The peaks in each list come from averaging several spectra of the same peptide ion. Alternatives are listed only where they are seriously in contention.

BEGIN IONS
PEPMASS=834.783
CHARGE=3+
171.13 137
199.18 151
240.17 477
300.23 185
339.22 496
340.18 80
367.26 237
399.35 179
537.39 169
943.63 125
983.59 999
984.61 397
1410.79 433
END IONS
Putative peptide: APAVVVAEVKEPESLPEEEGVPVK
How sure: weak
Peak identities: 240.17 b3, 339.22 b4, 537.39 b6, 983.59 y9, 984.61 y9 iso1

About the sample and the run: The material is from Zea mays. The peptide ions were fragmented by HCD. Fragment masses are of low resolution, good to about 0.5 m/z.